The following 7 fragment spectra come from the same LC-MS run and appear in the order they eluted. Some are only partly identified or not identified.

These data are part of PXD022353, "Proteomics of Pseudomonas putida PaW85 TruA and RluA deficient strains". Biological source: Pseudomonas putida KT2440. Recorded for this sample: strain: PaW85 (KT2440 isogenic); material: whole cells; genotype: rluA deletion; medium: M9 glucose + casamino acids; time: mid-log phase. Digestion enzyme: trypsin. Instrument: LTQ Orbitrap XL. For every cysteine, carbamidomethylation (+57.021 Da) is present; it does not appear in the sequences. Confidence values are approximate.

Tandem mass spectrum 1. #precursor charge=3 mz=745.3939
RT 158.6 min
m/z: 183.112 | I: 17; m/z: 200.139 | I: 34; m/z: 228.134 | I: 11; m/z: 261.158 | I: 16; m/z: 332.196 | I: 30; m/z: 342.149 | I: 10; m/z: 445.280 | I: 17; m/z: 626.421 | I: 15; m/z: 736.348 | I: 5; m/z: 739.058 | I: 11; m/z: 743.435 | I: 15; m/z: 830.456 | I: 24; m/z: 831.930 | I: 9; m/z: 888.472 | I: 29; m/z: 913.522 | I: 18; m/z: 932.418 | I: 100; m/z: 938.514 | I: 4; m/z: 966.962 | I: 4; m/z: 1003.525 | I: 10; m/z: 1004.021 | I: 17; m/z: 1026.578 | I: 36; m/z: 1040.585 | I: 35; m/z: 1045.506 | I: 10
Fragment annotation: y(6) (626.421), y(15)++ (831.930), y(16)++ (888.472), y(18)++ (1003.525), b(2) (228.134), b(3)-NH3 (342.149), a(2) (200.139), prec-H2O+++ (739.058), y(18)++ M+1 (1004.021)
Plausible peptides:
  QVMVLENVSFHHADGPLLVK at M+1 (45%)
  QVMVLEN[Deamidated]VSFHHADGPLLVK (5%)
Deamidation and a 13C precursor both add about 1 Da.

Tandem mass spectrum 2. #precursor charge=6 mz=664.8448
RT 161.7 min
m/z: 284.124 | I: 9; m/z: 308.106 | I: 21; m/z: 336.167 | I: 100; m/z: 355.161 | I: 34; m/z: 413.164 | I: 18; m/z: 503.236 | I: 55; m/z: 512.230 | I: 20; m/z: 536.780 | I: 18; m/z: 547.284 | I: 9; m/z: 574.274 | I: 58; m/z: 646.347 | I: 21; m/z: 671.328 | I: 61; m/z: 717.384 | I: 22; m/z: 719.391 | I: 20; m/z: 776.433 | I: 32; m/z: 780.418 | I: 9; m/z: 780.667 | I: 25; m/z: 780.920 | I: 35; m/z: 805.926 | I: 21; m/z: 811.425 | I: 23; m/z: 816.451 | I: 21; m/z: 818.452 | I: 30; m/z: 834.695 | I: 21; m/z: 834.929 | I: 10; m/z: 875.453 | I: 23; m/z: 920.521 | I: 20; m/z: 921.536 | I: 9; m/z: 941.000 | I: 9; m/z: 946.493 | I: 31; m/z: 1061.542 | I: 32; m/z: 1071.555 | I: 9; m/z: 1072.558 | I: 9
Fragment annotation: y(4) (503.236), y(5) (574.274), y(6) (671.328), y(6)++ (336.167), b(18)++ (941.000), b(3)-H2O (284.124), b(4)-H2O (355.161)
Plausible peptides:
  DVSALYDTPVTRPVVPAVAAAHDEVRPVEVSAPAACPR at M+1 (60%)

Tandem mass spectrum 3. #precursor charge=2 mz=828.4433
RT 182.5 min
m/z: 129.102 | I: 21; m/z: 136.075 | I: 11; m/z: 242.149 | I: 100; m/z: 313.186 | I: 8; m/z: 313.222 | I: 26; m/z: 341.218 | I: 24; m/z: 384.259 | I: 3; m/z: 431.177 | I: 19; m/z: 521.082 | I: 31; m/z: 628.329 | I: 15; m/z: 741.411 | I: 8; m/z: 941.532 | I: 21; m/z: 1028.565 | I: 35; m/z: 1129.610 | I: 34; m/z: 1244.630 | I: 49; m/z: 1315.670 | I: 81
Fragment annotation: y(7) (741.411), y(9) (941.532), y(11) (1129.610), y(12) (1244.630), y(13) (1315.670), b(3) (242.149), b(4) (341.218), b(7) (628.329), b(11) (1028.565), y(1)-H2O (129.102), a(4) (313.222)
Plausible peptides:
  AGLVADTSISLN[Ammonia-loss]GVEVK (70%)

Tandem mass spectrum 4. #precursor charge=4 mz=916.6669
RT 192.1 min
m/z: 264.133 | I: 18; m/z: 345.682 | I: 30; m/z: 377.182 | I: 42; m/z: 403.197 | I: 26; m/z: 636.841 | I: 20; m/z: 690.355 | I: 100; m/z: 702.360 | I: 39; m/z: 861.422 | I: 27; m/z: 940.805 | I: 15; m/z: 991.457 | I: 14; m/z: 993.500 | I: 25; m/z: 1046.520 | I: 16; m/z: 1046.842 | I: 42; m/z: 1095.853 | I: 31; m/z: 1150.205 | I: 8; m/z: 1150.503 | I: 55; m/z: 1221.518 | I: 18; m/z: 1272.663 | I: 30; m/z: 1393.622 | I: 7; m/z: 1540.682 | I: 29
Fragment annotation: y(6) (690.355), y(6)++ (345.682), y(8) (861.422), y(10) (1150.503), y(11) (1221.518), y(13) (1393.622), y(14) (1540.682), b(27)+++ (991.457), a(2) (264.133)
Plausible peptides:
  QYGVDAFIDVHGDEEIPHVFTAACEGNPGYTPR at M+2 (45%)
  Q[Deamidated]YGVDAFIDVHGDEEIPHVFTAACEGNPGYTPR at M+1 (15%)
Deamidation and a 13C precursor both add about 1 Da.

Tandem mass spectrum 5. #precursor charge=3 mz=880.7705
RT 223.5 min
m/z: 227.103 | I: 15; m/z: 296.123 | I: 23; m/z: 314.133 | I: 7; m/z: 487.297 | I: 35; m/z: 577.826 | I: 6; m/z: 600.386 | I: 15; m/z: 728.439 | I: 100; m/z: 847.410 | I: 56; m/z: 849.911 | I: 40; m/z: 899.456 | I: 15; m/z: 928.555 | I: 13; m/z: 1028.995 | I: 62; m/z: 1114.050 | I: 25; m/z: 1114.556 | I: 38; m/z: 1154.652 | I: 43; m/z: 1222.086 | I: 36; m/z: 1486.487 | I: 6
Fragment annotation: y(14)++ (849.911), y(17)++ (1028.995), y(19)++ (1114.050), y(21)++ (1222.086), y(22)+++ (847.410), internal PSE-H2O (296.123), internal PSE (314.133), y(19)++ M+1 (1114.556)
Plausible peptides:
  VPSEGICVVPDMLRGDVEIPWDR at M+1 (60%)

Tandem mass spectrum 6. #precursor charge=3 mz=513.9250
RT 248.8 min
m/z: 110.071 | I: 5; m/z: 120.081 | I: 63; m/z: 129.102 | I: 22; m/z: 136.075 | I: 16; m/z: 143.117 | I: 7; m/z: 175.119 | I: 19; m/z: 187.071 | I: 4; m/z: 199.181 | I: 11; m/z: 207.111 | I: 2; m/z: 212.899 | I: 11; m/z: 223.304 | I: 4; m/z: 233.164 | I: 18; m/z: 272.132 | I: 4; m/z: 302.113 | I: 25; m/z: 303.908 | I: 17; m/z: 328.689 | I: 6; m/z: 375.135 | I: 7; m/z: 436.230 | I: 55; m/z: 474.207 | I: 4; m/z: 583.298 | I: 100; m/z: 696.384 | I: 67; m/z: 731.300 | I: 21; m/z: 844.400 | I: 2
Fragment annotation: y(1) (175.119), y(3) (436.230), y(4) (583.298), y(5) (696.384), b(4) (375.135), b(5) (474.207), b(8) (731.300), b(9) (844.400), y(2)-NH3 (272.132), internal GE (187.071), Imm-F (120.081)
Plausible peptides:
  N[Deamidated]GMAVGEAILFFNR (95%)

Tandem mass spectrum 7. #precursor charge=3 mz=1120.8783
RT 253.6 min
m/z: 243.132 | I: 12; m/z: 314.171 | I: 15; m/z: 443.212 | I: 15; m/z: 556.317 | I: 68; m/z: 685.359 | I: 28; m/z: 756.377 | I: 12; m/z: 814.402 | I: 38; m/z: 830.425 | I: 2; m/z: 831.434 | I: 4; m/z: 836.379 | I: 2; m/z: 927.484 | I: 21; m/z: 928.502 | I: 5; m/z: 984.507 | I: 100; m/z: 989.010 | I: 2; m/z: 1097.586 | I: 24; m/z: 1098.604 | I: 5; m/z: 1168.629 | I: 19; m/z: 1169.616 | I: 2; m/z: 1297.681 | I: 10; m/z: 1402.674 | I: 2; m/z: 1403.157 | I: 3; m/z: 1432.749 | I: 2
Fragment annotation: y(5) (556.317), y(6) (685.359), y(7) (814.402), y(8) (927.484), y(9) (984.507), y(10) (1097.586), y(11) (1168.629), y(12) (1297.681), b(2) (243.132), b(3) (314.171), b(4) (443.212), b(7) (756.377), b(15)++ (836.379)
Plausible peptides:
  IEAEIAELEDGEEKDMFLEALGLEEPGLNR at M+1 (65%)
  IEAEIAELDEGEEKDMFLEALGLEEPGLNR at M+1 (25%)
Different peptides fit this precursor.